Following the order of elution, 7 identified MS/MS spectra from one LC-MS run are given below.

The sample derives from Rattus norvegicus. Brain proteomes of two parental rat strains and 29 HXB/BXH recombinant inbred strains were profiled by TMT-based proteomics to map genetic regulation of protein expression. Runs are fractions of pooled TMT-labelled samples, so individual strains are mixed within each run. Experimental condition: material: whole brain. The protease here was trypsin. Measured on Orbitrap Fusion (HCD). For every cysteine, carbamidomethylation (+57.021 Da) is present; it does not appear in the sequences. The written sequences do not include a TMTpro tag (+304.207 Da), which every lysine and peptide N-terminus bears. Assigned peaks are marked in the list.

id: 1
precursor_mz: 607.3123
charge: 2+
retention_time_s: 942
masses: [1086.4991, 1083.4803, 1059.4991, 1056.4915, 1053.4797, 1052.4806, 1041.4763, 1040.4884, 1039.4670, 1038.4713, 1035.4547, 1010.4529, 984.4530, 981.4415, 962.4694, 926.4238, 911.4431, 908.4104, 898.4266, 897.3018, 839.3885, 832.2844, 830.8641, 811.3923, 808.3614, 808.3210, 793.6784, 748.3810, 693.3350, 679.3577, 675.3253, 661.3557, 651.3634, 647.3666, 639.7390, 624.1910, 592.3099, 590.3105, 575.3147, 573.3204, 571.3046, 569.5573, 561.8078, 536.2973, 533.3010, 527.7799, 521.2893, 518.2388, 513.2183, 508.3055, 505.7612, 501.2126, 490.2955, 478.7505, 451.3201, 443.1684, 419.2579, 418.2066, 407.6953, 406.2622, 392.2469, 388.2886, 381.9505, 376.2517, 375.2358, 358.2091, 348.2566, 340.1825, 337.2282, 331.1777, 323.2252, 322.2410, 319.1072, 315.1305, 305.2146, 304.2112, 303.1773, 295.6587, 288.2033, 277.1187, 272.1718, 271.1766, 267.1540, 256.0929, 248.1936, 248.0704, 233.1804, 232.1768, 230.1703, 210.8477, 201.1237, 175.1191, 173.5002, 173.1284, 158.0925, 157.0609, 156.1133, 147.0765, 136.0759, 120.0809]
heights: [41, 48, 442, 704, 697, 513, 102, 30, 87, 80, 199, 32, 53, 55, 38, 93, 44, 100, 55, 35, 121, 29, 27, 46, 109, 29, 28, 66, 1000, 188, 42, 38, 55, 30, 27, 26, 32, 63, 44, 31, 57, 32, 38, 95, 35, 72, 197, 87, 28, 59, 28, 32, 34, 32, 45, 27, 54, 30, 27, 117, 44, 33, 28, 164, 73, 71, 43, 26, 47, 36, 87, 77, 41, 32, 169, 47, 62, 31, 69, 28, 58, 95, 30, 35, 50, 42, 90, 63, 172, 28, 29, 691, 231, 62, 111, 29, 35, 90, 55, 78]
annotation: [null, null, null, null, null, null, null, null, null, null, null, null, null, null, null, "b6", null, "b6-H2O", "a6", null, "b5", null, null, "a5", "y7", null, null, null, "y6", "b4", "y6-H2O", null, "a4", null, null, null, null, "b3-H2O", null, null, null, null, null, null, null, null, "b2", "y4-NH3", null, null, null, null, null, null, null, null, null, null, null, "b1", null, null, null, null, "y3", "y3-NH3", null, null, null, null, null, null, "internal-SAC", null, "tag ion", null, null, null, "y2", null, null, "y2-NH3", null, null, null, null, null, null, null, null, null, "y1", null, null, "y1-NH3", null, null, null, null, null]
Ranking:
* TDSACSLR | high
Modifications: only the fixed ones | Mass error: +0.6 ppm | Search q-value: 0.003 | Observed mass: 1212.610 Da

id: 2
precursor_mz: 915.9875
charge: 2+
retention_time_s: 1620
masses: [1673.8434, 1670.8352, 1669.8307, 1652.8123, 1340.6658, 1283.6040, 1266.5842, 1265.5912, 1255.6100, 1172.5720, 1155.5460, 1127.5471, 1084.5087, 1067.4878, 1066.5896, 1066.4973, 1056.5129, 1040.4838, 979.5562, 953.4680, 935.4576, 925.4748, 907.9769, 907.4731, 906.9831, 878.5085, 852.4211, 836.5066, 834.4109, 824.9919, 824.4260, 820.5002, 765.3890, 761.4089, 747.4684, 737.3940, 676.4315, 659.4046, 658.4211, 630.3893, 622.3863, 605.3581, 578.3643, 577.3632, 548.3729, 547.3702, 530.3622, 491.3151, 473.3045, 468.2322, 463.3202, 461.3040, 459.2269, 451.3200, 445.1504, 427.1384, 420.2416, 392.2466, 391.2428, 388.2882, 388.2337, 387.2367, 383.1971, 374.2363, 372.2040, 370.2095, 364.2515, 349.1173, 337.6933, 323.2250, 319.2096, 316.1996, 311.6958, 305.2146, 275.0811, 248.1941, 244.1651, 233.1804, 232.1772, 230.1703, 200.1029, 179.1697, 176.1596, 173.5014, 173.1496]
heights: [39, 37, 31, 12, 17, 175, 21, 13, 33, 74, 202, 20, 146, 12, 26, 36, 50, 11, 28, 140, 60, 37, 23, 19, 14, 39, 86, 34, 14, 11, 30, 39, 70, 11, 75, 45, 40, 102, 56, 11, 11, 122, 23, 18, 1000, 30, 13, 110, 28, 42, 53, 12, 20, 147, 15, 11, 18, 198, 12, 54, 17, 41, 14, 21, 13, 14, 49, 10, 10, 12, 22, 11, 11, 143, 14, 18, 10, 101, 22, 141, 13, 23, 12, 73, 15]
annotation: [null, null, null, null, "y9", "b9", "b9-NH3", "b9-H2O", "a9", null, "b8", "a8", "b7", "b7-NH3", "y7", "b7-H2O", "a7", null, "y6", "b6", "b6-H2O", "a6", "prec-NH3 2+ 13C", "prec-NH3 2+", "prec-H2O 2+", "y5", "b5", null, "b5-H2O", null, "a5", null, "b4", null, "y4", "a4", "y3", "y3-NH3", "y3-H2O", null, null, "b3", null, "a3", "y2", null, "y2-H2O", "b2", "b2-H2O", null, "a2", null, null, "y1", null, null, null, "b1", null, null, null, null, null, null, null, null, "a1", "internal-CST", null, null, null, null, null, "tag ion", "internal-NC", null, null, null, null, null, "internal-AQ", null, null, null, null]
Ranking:
* SVNCSTMAQPK | high
Modifications: only the fixed ones | Mass error: -1.1 ppm | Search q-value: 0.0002 | Observed mass: 1829.960 Da

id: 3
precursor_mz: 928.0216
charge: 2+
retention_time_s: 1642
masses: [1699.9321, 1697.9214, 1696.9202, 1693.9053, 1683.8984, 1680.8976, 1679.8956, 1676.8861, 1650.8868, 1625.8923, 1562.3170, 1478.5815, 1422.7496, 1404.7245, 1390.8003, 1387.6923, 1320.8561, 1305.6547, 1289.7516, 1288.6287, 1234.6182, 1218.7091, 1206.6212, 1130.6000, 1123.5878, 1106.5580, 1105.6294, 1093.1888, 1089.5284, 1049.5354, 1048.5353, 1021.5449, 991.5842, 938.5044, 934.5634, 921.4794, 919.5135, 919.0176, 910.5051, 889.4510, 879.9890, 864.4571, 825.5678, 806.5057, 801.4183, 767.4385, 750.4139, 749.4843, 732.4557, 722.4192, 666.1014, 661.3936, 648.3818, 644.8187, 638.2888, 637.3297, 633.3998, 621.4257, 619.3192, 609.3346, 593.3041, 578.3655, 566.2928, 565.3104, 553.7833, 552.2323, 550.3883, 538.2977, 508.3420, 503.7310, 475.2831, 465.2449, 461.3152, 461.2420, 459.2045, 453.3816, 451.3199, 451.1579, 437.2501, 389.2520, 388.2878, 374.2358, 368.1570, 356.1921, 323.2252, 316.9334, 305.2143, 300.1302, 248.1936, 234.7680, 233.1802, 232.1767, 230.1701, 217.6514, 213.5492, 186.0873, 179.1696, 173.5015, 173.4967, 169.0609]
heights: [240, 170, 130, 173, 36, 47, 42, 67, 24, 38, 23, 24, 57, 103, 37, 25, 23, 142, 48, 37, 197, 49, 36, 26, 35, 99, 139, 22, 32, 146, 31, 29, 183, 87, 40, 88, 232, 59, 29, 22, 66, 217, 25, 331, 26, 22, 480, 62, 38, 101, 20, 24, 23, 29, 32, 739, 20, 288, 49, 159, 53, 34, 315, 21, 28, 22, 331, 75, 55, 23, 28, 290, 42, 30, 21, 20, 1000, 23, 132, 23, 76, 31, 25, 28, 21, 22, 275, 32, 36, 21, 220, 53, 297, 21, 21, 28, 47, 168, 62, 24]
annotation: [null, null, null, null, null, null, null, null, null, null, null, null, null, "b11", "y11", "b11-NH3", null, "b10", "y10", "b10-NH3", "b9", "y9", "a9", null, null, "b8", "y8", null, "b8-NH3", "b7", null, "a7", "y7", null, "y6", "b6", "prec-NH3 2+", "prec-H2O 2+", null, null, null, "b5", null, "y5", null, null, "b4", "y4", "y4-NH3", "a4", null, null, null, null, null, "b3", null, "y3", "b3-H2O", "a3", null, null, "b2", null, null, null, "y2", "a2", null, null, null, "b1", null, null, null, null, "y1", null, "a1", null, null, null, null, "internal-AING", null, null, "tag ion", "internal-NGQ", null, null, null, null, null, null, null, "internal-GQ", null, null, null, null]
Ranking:
* CTAINGQGQAVK | high
Modifications: only the fixed ones | Mass error: +0.4 ppm | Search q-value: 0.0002 | Observed mass: 1854.029 Da

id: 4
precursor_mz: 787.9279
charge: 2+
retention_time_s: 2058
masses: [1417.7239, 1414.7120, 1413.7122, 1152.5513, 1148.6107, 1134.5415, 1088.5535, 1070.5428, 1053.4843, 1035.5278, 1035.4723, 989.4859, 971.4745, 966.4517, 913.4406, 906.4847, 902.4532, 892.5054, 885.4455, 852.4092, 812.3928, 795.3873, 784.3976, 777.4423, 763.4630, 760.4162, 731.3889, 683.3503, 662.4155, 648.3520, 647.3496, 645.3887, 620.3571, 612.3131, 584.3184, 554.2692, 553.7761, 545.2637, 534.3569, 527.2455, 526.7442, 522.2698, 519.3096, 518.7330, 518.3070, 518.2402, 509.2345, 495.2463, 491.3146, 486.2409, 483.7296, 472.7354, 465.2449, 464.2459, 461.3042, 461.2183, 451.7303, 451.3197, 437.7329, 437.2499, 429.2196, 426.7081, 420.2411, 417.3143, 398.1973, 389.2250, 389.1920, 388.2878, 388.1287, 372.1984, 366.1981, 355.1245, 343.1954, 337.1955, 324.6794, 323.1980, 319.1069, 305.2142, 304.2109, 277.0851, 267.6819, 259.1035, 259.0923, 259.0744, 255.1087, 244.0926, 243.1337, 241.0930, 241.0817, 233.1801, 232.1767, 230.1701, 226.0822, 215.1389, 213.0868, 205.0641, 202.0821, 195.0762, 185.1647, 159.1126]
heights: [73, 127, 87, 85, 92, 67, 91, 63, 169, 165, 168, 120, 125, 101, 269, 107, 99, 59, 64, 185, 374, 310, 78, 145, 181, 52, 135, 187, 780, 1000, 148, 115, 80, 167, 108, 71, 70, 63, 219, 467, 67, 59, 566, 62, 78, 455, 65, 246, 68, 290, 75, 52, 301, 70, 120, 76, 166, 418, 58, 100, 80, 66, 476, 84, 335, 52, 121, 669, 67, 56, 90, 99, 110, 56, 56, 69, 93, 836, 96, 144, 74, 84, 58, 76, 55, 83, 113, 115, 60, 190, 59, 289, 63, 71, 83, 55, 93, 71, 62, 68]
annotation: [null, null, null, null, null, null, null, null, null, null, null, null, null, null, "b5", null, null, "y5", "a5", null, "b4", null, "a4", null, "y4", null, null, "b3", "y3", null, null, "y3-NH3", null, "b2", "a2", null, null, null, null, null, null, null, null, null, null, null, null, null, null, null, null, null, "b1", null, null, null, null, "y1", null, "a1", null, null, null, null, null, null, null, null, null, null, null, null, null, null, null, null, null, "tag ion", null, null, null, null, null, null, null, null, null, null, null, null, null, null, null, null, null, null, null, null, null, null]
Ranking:
* CFAETPNK | high
Modifications: only the fixed ones | Mass error: -0.5 ppm | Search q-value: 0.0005 | Observed mass: 1573.841 Da

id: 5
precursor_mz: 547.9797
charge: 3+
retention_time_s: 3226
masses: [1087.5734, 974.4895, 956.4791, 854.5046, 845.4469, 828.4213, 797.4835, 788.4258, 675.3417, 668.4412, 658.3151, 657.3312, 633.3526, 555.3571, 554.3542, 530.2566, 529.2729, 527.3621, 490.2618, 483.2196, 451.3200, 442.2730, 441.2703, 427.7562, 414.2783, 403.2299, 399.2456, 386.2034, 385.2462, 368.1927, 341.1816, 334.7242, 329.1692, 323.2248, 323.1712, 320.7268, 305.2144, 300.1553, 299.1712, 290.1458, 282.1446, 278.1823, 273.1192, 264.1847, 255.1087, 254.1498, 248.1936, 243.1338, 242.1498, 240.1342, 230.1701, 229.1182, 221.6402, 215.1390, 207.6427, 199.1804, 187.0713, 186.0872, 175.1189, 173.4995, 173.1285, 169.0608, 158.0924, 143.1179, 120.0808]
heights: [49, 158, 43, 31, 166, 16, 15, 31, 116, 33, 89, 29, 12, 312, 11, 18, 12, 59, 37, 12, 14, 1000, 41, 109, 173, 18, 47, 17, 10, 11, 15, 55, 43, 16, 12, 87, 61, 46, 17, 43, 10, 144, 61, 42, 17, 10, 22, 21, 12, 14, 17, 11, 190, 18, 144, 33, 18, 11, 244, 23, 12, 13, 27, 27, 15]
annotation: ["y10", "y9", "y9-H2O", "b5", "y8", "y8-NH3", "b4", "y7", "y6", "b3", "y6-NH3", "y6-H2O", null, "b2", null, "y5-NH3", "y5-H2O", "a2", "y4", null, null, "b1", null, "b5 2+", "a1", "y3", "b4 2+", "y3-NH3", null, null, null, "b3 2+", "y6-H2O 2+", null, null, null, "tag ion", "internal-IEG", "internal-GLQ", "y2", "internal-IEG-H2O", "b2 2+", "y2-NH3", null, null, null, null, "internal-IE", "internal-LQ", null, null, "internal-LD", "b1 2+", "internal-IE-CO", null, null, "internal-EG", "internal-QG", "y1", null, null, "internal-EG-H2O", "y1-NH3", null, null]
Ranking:
* HIIEGLQGSLDR | high
Modifications: only the fixed ones | Mass error: +0.1 ppm | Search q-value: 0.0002 | Observed mass: 1640.917 Da

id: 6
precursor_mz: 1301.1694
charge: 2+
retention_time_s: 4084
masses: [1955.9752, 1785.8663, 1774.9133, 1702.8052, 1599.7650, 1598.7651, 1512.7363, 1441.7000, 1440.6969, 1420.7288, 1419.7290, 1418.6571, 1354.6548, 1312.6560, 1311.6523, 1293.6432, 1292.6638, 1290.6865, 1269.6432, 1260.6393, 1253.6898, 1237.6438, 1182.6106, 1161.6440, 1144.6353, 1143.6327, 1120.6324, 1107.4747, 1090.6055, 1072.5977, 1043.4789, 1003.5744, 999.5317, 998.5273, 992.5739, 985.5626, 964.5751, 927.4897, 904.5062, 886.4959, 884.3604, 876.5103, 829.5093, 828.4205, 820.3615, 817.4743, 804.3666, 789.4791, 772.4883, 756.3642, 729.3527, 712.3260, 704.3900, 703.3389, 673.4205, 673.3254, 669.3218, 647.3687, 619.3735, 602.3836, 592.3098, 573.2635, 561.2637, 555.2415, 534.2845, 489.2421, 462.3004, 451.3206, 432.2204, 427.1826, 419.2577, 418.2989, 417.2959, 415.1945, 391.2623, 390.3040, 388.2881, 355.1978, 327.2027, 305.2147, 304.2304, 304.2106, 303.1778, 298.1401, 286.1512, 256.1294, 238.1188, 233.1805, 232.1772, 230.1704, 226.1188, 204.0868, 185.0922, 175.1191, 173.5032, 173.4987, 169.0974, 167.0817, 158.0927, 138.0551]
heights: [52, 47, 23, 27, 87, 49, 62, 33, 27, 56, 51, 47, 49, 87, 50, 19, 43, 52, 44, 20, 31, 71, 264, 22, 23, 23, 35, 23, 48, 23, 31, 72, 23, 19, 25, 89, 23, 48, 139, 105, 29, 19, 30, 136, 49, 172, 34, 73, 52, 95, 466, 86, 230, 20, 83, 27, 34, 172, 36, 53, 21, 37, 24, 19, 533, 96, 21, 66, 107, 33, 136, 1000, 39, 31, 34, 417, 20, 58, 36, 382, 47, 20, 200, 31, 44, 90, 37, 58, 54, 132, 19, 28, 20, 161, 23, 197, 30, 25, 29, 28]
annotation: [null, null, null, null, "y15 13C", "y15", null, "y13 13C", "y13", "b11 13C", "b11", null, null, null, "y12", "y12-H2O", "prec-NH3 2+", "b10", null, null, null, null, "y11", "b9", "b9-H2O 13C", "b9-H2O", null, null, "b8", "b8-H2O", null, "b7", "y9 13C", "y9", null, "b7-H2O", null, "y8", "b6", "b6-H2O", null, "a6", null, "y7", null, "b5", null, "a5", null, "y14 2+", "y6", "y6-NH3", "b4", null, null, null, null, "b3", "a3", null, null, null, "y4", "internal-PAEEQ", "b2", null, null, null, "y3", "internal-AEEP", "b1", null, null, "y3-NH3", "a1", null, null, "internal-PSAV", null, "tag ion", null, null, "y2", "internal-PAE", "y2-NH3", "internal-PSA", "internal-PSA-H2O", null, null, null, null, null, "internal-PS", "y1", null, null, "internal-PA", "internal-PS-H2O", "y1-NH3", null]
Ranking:
* NDLGLSVSAEEPSAVVPAEEQR | high
Modifications: only the fixed ones | Mass error: -0.5 ppm | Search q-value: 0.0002 | Observed mass: 2600.324 Da

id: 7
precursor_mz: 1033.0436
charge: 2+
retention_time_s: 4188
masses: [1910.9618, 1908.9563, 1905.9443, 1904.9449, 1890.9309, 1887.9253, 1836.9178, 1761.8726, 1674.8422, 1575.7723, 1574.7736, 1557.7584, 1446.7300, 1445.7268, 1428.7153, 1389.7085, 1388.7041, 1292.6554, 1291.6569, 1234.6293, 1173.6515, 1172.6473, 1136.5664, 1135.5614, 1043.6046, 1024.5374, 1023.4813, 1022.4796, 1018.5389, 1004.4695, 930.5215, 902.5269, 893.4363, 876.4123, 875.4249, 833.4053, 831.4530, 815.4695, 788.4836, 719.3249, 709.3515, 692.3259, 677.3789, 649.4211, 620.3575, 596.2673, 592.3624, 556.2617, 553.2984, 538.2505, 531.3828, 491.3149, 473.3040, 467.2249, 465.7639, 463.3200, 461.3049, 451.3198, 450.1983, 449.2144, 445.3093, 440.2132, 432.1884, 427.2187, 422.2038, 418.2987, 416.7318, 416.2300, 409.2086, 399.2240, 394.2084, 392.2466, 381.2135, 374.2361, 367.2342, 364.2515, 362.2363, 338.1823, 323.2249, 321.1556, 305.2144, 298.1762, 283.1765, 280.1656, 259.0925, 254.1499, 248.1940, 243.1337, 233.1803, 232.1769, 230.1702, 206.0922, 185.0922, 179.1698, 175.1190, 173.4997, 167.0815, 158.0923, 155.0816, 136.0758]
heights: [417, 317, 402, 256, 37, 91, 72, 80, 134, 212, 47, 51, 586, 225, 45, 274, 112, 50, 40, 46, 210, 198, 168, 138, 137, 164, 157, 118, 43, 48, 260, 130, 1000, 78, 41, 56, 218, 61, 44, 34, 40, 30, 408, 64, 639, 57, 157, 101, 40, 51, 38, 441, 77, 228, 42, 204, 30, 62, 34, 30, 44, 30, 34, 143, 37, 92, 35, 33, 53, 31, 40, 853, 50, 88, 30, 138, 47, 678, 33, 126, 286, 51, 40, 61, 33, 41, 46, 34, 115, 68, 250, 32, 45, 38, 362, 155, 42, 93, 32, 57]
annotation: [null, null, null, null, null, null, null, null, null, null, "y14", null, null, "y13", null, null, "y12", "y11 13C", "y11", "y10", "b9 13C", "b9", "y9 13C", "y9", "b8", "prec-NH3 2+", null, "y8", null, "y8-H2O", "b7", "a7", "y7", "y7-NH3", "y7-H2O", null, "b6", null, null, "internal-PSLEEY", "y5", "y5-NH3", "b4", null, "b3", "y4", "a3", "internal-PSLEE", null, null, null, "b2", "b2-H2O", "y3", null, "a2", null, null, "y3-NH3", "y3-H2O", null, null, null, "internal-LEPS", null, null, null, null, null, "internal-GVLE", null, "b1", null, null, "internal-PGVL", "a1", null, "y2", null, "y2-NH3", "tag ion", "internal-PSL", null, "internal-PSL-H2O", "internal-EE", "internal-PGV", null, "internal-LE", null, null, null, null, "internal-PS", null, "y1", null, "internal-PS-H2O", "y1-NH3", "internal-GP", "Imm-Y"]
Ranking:
* SVEGPGVLEPSLEEYR | high
Modifications: only the fixed ones | Mass error: +1.3 ppm | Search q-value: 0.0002 | Observed mass: 2064.073 Da